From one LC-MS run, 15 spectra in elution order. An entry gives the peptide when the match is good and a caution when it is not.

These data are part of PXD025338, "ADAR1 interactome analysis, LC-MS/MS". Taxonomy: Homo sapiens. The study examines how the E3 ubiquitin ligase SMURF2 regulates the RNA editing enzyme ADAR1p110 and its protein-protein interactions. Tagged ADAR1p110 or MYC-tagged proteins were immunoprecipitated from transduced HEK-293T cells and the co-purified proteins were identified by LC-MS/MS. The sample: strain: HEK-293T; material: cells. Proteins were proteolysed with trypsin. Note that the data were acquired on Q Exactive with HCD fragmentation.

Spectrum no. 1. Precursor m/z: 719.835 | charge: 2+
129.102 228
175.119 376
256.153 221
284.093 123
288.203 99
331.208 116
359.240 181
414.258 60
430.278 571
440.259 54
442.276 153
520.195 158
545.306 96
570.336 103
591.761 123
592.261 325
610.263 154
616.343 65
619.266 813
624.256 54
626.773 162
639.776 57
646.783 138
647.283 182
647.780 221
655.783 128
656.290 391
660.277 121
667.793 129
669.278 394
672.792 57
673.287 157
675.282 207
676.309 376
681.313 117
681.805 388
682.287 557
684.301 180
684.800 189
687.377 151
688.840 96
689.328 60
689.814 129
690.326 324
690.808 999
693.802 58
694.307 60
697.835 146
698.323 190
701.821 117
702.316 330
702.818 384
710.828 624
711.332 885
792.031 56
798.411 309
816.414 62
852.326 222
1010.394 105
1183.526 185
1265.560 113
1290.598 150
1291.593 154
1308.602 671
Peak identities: 175.119 y1, 288.203 y2, 359.240 y3, 430.278 y4, 442.276 b4, 545.306 y5, 570.336 b5, 591.761 y11++, 616.343 y6, 624.256 b12-NH3++, 646.783 y12-H2O++, 647.283 y12-NH3++, 647.780 y12-NH3++ M+1, 655.783 y12++, 687.377 y7, 710.828 p-H2O++, 711.332 p-NH3++
Interpretation: KQGKQEAADAALR, carrying an iron(III) ion in place of three protons (+52.911 Da) at an undetermined site
Match probability: 0.90
Neutral mass: 1437.655 Da

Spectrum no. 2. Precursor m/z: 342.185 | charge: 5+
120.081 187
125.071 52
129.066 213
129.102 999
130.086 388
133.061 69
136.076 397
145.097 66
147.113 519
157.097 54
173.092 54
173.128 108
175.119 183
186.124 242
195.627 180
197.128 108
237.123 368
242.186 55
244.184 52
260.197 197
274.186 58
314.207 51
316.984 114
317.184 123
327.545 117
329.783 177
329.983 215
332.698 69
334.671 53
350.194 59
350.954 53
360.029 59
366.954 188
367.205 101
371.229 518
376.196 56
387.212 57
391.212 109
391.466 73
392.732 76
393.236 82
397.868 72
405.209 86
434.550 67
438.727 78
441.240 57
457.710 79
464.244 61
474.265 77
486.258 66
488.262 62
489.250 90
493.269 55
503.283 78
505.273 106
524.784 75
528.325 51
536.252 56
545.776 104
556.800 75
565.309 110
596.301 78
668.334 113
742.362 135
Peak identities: 129.066 b2, 129.102 y1-H2O, 130.086 y1-NH3, 136.076 imm. Y, 147.113 y1, 242.186 y2-H2O, 260.197 y2, 371.229 y3-NH3, 486.258 y4-NH3, 493.269 y13+++, 503.283 y4, 556.800 y10-NH3++, 565.309 y10++
Interpretation: GATYGKPVHHGVN[+0.9840]QLK
Match probability: 0.50
Alternative assignments: GATYGKPVHHGVNQ[+0.9840]LK - 0.35
Too few site-determining ions to place the modification firmly.
Neutral mass: 1705.889 Da

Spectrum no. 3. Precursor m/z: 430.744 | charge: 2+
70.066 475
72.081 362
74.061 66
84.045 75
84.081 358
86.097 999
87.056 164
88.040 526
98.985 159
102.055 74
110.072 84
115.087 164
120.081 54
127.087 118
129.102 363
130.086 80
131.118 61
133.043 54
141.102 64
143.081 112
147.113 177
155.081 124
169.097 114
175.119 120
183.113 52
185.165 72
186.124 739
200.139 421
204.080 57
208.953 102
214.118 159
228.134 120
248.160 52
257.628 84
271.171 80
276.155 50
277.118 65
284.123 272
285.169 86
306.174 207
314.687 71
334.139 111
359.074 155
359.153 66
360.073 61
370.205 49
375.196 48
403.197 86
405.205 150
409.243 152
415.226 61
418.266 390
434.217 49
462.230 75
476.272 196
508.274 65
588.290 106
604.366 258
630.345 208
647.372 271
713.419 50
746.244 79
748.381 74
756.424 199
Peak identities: 72.081 imm. V, 84.045 imm. E-H2O, 84.081 imm. K-NH3, 86.097 imm. L/I, 87.056 a1, 102.055 imm. E, 129.102 y1-H2O, 130.086 y1-NH3, 147.113 y1, 186.124 a2, 214.118 b2, 276.155 y2, 476.272 y4, 630.345 y5-NH3, 647.372 y5
Interpretation: NVK[+43.0058]SLEK
Match probability: 0.60
Neutral mass: 859.473 Da

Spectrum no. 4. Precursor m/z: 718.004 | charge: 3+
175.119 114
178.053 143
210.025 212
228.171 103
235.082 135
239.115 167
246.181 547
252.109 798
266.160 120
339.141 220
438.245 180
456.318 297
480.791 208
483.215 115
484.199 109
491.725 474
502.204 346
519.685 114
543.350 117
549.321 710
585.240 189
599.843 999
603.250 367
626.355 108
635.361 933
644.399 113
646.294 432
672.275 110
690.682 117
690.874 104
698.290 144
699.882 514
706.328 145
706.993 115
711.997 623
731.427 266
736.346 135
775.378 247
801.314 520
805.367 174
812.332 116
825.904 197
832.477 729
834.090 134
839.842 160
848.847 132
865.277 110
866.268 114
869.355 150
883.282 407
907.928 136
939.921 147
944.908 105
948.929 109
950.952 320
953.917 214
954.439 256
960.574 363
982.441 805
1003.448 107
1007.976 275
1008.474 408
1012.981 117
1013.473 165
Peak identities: 228.171 y2-H2O, 235.082 b2-NH3, 239.115 int(TH), 246.181 y2, 252.109 b2, 266.160 int(HK), 339.141 b3, 438.245 int(ATHK), 456.318 y4, 480.791 y9++, 502.204 b4, 543.350 y5, 549.321 y10++, 585.240 b5-H2O, 599.843 y11++, 603.250 b5, 626.355 y12-H2O++, 635.361 y12++, 644.399 y6, 690.874 y13-H2O++, 699.882 y13++, 711.997 p-H2O+++, 731.427 y7, 775.378 y14++, 825.904 y15++, 832.477 y8, 839.842 b15-H2O++, 848.847 b15++, 865.277 b7-H2O, 866.268 b7-NH3, 883.282 b7, 944.908 b17-H2O++, 950.952 y17++, 953.917 b17++, 960.574 y9, 1003.448 b18++, 1007.976 y18++, 1008.474 y18++ M+1
Interpretation: HNSYTC[+47.9847]EATHKTSTSPIVK
Match probability: 0.90
Theoretical neutral mass: 2150.9902 Da; Intensity explained: 69%; Neutral mass: 2150.990 Da

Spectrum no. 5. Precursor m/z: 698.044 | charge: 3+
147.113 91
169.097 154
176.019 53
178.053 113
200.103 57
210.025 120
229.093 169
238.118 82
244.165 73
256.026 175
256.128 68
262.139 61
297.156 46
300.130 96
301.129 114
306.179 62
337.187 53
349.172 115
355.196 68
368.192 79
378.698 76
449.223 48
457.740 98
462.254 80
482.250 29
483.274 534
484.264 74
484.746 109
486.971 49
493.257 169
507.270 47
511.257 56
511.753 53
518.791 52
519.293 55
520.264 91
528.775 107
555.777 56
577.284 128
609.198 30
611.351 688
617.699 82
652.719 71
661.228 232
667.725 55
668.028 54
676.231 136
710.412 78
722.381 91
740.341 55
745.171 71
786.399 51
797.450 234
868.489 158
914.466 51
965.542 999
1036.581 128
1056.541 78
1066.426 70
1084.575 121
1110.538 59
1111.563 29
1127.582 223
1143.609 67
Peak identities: 147.113 y1, 169.097 int(AP), 200.103 int(AQ), 238.118 int(PAS-H2O), 244.165 y2, 256.128 int(PAS), 297.156 b3-H2O, 306.179 y6++, 355.196 int(PASV), 368.192 int(PAQA), 449.223 b8-NH3++, 457.740 b8++, 483.274 y10++, 484.746 b9-NH3++, 493.257 b9++, 518.791 y11++, 519.293 y11++ M+1, 520.264 b10-NH3++, 528.775 b10++, 555.777 b11-NH3++, 611.351 y6, 710.412 y7, 797.450 y8, 868.489 y9, 914.466 b8, 965.542 y10, 1036.581 y11, 1056.541 b10, 1127.582 b11
Interpretation: AKDQTK[+43.0058]AQAAAPASVPAQAPK
Match probability: 0.70
Alternative assignments: AK[+43.0058]DQTKAQAAAPASVPAQAPK - 0.10
Too few site-determining ions to place the modification firmly.
Neutral mass: 2091.110 Da

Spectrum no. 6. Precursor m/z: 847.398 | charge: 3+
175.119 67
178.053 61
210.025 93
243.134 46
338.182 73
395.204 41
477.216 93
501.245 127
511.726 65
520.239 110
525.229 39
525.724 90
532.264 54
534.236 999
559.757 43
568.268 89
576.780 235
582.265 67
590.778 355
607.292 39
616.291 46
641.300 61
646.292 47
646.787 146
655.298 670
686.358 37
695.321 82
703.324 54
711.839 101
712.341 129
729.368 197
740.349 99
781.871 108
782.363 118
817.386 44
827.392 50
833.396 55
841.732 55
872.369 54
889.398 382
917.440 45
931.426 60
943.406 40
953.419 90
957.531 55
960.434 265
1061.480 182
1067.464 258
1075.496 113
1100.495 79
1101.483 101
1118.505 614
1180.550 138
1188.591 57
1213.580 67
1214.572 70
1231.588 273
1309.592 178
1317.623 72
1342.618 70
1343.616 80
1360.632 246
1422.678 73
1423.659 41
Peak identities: 175.119 y1, 243.134 int(IE), 338.182 y2, 395.204 b4, 477.216 b9++, 501.245 y3, 525.229 b10-H2O++, 525.724 b10-NH3++, 532.264 b5, 534.236 b10++, 559.757 y9++, 582.265 b11-NH3++, 590.778 b11++, 607.292 y10-H2O++, 646.292 b12-H2O++, 646.787 b12-NH3++, 655.298 b12++, 695.321 b6, 703.324 b13-NH3++, 711.839 b13++, 712.341 y5-NH3, 729.368 y5, 740.349 b14++, 781.871 b15-H2O++, 782.363 b7, 817.386 b16-H2O++, 872.369 y6-NH3, 889.398 y6, 943.406 y7-NH3, 953.419 b9, 960.434 y7, 1061.480 y8, 1067.464 b10, 1100.495 y9-H2O, 1101.483 y9-NH3, 1118.505 y9, 1180.550 b11, 1213.580 y10-H2O, 1214.572 y10-NH3, 1231.588 y10, 1309.592 b12, 1342.618 y11-H2O, 1343.616 y11-NH3, 1360.632 y11, 1422.678 b13
Interpretation: TGVHHYSGNNIELGTAC[+57.0215]GK[+43.0058]YYR
Match probability: 0.90
Theoretical neutral mass: 2539.1663 Da; Intensity explained: 84%; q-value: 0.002; Neutral mass: 2539.172 Da

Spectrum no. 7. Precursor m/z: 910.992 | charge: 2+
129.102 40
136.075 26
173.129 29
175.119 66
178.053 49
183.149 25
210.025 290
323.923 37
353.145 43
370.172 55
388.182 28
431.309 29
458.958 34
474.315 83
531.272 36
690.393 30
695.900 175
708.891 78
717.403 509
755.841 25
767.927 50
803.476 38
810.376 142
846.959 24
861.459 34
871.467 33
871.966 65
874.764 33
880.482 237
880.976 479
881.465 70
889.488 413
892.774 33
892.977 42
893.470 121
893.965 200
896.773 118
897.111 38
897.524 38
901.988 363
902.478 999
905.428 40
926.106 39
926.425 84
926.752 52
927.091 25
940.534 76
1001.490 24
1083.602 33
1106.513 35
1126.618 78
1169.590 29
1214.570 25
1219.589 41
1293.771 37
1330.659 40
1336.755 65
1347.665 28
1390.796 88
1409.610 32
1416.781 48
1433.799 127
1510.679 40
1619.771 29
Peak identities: 175.119 y1, 370.172 b4-H2O, 388.182 b4, 474.315 y3, 690.393 y5, 708.891 y11-NH3++, 717.403 y11++, 767.927 y12++, 803.476 y6, 846.959 y14++, 881.465 b8, 901.988 p-H2O++, 902.478 p-NH3++, 940.534 y7, 1001.490 b9-NH3, 1126.618 y8, 1330.659 b12-NH3, 1336.755 y10, 1347.665 b12, 1416.781 y11-NH3, 1433.799 y11
Interpretation: QGTTPPIWHLTDK[+43.0058]KR
Match probability: 0.50
Alternative assignments: QGTTPPIWHLTDKK[+43.0058]R - 0.40
Too few site-determining ions to place the modification firmly.
Neutral mass: 1819.969 Da

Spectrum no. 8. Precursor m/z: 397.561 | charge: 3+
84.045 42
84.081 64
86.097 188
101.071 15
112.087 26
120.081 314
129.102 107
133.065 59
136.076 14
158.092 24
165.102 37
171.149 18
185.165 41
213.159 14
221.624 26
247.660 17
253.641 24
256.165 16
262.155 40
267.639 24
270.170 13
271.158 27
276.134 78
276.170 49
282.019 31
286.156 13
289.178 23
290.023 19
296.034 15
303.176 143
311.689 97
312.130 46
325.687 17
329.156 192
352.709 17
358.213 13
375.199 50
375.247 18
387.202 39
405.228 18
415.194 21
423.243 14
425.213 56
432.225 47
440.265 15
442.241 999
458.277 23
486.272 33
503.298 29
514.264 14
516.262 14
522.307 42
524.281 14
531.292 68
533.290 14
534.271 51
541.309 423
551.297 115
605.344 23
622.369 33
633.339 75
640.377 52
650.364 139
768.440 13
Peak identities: 84.045 imm. Q-NH3, 84.081 imm. K-NH3, 86.097 imm. L/I, 101.071 imm. Q, 112.087 imm. R-NH3, 120.081 imm. F, 158.092 y1-NH3, 185.165 int(VI-CO), 213.159 int(VI), 221.624 y4++, 267.639 b4-NH3++, 271.158 y5++, 276.134 int(FQ), 276.170 b2, 312.130 y3-NH3, 325.687 b5++, 329.156 y3, 405.228 b3-H2O, 423.243 b3, 425.213 y4-NH3, 442.241 y4, 503.298 int(KFQV), 522.307 y9++, 524.281 y5-NH3, 533.290 b4-H2O, 534.271 b4-NH3, 541.309 y5, 551.297 b4, 622.369 a5, 633.339 b5-NH3, 640.377 y6, 650.364 b5, 768.440 y7
Interpretation: FKFQVVIN[-17.0265]GR
Match probability: 0.70
Neutral mass: 1189.661 Da

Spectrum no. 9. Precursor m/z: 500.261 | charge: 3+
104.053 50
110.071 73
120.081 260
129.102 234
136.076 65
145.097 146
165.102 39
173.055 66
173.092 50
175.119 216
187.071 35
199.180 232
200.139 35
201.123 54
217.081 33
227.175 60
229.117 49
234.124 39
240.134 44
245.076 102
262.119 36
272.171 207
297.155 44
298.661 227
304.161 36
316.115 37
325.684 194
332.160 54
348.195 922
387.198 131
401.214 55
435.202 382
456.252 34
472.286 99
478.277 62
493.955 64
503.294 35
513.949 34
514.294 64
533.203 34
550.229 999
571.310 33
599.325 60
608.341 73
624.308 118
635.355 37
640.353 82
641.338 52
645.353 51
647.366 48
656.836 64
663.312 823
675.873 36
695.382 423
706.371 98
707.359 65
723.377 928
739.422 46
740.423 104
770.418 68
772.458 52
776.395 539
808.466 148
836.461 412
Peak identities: 104.053 imm. M, 175.119 y1, 199.180 int(LI-CO), 201.123 int(DI-CO), 227.175 int(LI), 229.117 int(DI), 304.161 y2, 332.160 y5++, 435.202 y3, 456.252 b4, 533.203 y4-NH3, 550.229 y4, 624.308 b6, 663.312 y5, 695.382 a7, 723.377 b7, 776.395 y6, 808.466 a8, 836.461 b8
Interpretation: ARDIN[-17.0265]AVLIDMER
Match probability: 0.65
Neutral mass: 1497.761 Da

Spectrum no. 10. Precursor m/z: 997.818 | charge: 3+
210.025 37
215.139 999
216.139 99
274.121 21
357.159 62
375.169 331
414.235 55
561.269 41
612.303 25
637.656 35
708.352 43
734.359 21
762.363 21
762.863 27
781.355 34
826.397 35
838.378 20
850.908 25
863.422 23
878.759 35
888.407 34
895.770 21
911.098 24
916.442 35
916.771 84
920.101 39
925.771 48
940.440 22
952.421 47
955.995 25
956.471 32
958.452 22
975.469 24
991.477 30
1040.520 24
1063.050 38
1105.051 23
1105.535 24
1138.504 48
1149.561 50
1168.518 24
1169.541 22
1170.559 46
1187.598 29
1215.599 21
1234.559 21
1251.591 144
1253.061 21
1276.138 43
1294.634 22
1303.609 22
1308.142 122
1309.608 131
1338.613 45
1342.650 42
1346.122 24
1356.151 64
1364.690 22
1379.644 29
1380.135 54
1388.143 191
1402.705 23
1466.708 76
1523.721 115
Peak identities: 215.139 y2, 274.121 int(LC[+57.0215]), 357.159 y3-H2O, 375.169 y3, 414.235 b4, 561.269 b5, 612.303 int(PQEEK), 762.363 y12++, 762.863 y12++ M+1, 781.355 b7, 826.397 y13++, 838.378 b8, 940.440 y23+++, 952.421 b9, 975.469 b17++, 991.477 p-NH3+++, 1040.520 y8, 1105.051 y18++, 1138.504 b10, 1234.559 b11-NH3, 1251.591 b11, 1308.142 b22++, 1338.613 b12, 1346.122 y22++, 1379.644 b23-NH3++, 1380.135 b23-NH3++ M+1, 1388.143 b23++, 1402.705 b13-CH4SO, 1466.708 b13, 1523.721 y12
Interpretation: GLKDM[+15.9949]GYGNWISKPQEEKNFYLC[+57.0215]PV as its M+2 isotope
Match probability: 0.99
Theoretical neutral mass: 2988.4150 Da; Intensity explained: 68%; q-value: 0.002; Neutral mass: 2990.432 Da (M+2 peak)

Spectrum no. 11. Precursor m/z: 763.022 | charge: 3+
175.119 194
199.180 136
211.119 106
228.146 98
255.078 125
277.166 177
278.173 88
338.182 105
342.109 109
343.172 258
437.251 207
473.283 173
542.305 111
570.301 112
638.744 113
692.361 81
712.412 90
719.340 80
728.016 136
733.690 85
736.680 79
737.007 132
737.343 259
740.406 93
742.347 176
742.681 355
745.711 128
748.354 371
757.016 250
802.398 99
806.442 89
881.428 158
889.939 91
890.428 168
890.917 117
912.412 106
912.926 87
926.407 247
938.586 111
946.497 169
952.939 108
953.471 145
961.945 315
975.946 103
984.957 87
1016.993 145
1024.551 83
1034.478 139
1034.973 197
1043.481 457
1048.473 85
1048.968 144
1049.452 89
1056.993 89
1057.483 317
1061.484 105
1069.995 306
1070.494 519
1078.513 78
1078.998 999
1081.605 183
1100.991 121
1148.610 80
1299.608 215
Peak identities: 175.119 y1, 211.119 b2-NH3, 228.146 b2, 338.182 y2, 343.172 b3, 437.251 y3, 542.305 a5, 570.301 b5, 712.412 a7, 719.340 y6-H2O, 740.406 b7, 757.016 p-H2O+++, 1081.605 b10
Interpretation: ARDINAVLIDMERQGDVYR plus an iron(III) ion in place of three protons (+52.911 Da), site not determined
Match probability: 0.90
Neutral mass: 2286.044 Da

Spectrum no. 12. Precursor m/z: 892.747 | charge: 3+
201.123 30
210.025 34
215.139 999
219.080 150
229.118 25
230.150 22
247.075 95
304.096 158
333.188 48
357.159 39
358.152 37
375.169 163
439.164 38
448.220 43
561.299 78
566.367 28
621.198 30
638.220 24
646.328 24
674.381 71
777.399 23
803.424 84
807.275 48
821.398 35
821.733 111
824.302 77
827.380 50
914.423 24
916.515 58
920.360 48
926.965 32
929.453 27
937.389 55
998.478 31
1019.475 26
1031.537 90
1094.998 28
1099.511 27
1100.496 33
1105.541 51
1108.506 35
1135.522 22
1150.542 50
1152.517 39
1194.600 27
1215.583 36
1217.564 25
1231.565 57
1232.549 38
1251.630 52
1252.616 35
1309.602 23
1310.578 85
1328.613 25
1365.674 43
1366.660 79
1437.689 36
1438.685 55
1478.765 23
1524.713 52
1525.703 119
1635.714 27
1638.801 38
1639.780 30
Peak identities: 201.123 int(IS), 215.139 y2, 219.080 a2, 247.075 b2, 304.096 b3, 357.159 y3-H2O, 358.152 int(GNW), 375.169 y3, 621.198 b6-NH3, 638.220 b6, 807.275 b7-NH3, 824.302 b7, 920.360 b8-NH3, 926.965 y15++, 937.389 b8, 1094.998 b18++, 1105.541 y18++, 1152.517 b10, 1215.583 y20++, 1231.565 b20++, 1232.549 b11-NH3, 1524.713 y12, 1635.714 b14
Interpretation: DMGYGNWISKPQEEKN[+0.9840]FYLC[+57.0215]PV
Match probability: 0.90
Theoretical neutral mass: 2675.2036 Da; Intensity explained: 56%; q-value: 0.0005; Neutral mass: 2675.219 Da

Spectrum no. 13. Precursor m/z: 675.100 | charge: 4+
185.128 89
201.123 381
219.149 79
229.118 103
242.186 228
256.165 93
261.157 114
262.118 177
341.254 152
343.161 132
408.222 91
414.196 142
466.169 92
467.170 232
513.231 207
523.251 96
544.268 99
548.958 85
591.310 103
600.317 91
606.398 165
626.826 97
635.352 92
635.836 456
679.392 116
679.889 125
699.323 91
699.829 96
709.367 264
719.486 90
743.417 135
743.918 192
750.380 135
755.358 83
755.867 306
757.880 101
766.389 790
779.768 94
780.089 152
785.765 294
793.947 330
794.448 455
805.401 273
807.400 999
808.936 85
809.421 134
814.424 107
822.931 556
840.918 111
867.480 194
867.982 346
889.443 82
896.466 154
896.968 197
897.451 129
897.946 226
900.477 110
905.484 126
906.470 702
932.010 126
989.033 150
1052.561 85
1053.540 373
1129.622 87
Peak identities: 201.123 int(VE-CO), 229.118 int(VE), 261.157 y2, 262.118 int(FN), 343.161 int(NLN[+0.9840]), 408.222 y3, 523.251 y4, 548.958 b15+++, 591.310 b11-H2O++, 600.317 b11++, 626.826 b12-H2O++, 635.836 b12++, 709.367 b13++, 750.380 y6, 757.880 b14-NH3++, 766.389 b14++, 807.400 y7, 814.424 y22+++, 822.931 b15++, 889.443 y8-NH3, 896.466 b16++, 896.968 b16++ M+1, 900.477 b8, 906.470 y8, 1053.540 y9
Interpretation: KQKVEGTEPTTAFNLFVGNLN[+0.9840]FNK
Match probability: 0.50
Alternative assignments: KQKVEGTEPTTAFNLFVGN[+0.9840]LNFNK - 0.45
Too few site-determining ions to place the modification firmly.
Neutral mass: 2696.371 Da

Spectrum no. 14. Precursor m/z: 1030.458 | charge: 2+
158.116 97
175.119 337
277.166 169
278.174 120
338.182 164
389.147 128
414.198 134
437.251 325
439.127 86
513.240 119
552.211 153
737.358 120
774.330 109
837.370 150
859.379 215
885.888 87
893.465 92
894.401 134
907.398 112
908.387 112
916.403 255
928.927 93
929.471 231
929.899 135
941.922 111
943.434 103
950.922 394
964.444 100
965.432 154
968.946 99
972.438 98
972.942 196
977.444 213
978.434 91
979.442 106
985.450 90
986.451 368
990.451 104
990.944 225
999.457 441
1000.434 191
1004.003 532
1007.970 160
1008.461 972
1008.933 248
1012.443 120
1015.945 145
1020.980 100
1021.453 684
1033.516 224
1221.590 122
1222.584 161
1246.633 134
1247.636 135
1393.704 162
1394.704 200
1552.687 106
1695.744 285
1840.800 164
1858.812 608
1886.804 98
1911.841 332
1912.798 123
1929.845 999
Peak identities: 175.119 y1, 338.182 y2, 414.198 b4, 437.251 y3, 737.358 y6, 774.330 y12++, 859.379 y14++, 893.465 y7, 907.398 y15-H2O++, 916.403 y15++, 972.942 y16++, 1021.453 p-H2O++
Interpretation: DINAVLIDMERQGDVYR + an iron(III) ion in place of three protons (+52.911 Da) (site open)
Match probability: 0.90
Neutral mass: 2058.901 Da

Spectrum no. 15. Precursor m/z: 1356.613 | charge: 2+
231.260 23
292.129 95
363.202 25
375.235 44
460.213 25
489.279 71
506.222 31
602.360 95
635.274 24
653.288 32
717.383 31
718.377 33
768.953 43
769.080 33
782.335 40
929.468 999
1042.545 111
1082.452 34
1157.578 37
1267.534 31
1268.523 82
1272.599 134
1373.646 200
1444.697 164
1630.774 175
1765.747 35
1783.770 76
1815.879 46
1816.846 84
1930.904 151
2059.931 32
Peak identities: 292.129 b3, 375.235 y3, 489.279 y4, 506.222 b5, 602.360 y5, 635.274 b6-H2O, 653.288 b6, 717.383 y6, 782.335 b7, 929.468 y8, 1042.545 y9, 1082.452 b10, 1157.578 y10, 1268.523 b11, 1272.599 y11, 1373.646 y12, 1444.697 y13, 1630.774 y14, 1765.747 b16-H2O, 1783.770 b16, 1815.879 y16, 1930.904 y17, 2059.931 y18
Interpretation: AGYVDFEN[+0.9840]GQWATDDIPDDLNSIR
Match probability: 0.75
Alternative assignments: AGYVDFENGQ[+0.9840]WATDDIPDDLNSIR - 0.20
Too few site-determining ions to place the modification firmly.
Neutral mass: 2711.211 Da